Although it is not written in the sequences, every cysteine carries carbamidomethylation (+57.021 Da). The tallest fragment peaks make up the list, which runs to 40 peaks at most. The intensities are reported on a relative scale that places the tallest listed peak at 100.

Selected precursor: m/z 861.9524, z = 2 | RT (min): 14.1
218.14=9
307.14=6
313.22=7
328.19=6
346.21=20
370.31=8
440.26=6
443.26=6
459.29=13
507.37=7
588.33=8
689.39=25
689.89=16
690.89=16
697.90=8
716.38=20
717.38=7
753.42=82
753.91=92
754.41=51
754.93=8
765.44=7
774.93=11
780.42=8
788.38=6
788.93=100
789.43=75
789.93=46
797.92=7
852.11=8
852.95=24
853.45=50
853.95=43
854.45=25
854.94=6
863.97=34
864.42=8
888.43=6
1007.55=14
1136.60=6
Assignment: KKLHEEEIQELQAQ 99%
Modifications: none | Calculated monoisotopic mass: 1721.8948 Da | Precursor mass error: -2.6 ppm | Matched intensity: 39% | Cleavages seen: 9 of 13 | Organism: Homo sapiens | Precursor neutral mass: 1721.890 Da | Specificity: one end was not made by the enzyme | Stretches of unproven order: K2-L3, E7-I8, A13-Q14
Identified fragments: 218.14 (y2) | 346.21 (y3) | 459.29 (y4) | 588.33 (y5) | 716.38 (y6) | 797.92 (y13++) | 370.31 (b3) | 507.37 (b4) | 765.44 (b6) | 1007.55 (b8) | 689.39 (b11++) | 753.42 (b12++) | 328.19 (y3-H2O) | 788.93 (b13++ or y13-H2O++) | 852.95 (parent-H2O++) | 717.38 (y6 isotope)

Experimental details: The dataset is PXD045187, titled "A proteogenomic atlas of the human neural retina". Source organism: Homo sapiens. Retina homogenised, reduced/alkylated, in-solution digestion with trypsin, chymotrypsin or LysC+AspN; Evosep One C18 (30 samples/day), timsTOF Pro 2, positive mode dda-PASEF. Sample conditions: material: neural retina; clinical group: healthy (no visual impairment). Digestion was done with chymotrypsin. The instrument used was timsTOF Pro 2. The fragment scans are low resolution (about ±0.5 m/z).